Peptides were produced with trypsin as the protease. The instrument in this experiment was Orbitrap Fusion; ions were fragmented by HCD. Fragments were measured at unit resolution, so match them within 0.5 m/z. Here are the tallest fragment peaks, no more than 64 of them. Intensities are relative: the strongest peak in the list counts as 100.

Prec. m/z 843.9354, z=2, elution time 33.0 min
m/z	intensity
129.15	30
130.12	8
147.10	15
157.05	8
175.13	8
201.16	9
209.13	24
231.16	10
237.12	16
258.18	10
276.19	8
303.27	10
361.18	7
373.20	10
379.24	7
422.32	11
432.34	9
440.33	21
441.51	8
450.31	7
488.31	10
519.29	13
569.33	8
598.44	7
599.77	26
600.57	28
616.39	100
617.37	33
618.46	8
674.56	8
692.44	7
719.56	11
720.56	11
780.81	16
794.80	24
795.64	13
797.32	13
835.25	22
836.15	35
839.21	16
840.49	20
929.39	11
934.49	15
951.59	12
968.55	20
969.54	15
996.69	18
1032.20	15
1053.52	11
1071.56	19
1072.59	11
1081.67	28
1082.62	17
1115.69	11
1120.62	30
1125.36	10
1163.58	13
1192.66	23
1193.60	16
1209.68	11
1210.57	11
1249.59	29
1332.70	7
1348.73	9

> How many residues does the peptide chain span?
It has 15 residues.

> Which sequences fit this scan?
VGSSFQLQSHPPFQK
Confidence: 99%

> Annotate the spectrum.
a2 at 129.15, y1 at 147.10, b2 at 157.05, y2-NH3 at 258.18, a4 at 303.27, y3 at 422.32, a5 at 450.31, y4 at 519.29, y5-H2O at 598.44, y5 at 616.39, y5 isotope at 617.37, b7 at 719.56, precursor-H2O²⁺ at 835.25, y7 at 840.49, b9 at 934.49, y8 at 968.55, y8 isotope at 969.54, b10-H2O at 1053.52, b10 at 1071.56, b10 isotope at 1072.59, y9 at 1081.67, y9 isotope at 1082.62, y10-NH3 at 1192.66, y10-NH3 isotope at 1193.60, y10 at 1209.68

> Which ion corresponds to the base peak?
m/z 616.39 corresponds to y5, i.e. the last 5 residues (PPFQK), charge 1+.

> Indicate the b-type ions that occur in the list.
b2, b7, b9 and b10.

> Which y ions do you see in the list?
y1, y3, y4, y5, y7, y8, y9 and y10.

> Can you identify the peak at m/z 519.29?
Identity of m/z 519.29: y4 - the last 4 residues (PFQK), charge 1+.